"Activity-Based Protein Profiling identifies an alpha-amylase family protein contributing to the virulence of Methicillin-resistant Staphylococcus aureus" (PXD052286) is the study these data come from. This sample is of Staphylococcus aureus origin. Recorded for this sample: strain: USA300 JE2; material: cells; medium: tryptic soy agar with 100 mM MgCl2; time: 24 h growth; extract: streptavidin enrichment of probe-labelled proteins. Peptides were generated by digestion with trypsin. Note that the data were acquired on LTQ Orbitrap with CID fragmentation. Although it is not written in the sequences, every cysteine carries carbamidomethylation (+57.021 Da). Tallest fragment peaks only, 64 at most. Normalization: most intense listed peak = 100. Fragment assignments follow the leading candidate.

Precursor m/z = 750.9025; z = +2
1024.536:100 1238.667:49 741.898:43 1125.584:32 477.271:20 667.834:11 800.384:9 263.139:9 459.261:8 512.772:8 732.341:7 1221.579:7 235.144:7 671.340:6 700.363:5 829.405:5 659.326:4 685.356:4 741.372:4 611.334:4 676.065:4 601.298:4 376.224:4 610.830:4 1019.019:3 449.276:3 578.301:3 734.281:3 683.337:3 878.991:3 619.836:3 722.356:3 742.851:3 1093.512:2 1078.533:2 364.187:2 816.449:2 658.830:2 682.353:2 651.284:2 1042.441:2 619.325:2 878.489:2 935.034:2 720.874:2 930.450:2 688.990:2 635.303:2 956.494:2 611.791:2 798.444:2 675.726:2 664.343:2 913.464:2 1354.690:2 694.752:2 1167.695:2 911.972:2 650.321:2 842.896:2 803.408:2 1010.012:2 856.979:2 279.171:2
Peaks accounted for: 685.36 [y5] | 798.44 [y6 +I] | 1024.54 [y8 +PE] | 512.77 [y8^2] | 1125.58 [y9 +T] | 1238.67 [y10 +L] | 619.84 [y10^2] | 263.14 [b2 +YV] | 376.22 [b3 +L] | 477.27 [b4 +T] | 816.45 [b7 +PEI] | 1354.69 [b11] | 610.83 [y10-H2O^2] | 459.26 [b4-H2O] | 235.14 [a2] | 449.28 [a4] | 741.90 [parent-H2O^2] | 611.33 [y10-H2O^2 M+1]
Leading candidate: YVLTPEIFDYLK (confident)
Elemental formula: C74H109N13O20 | Calculated mass: 1499.7912 Da | Error: -0.5 ppm | Intensity explained: 68% | Bond coverage: 6 of 11 | Source protein: UTP--glucose-1-phosphate uridylyltransferase (gtaB, Q99RD4) | Location: 207-218 | Taxon: Staphylococcus aureus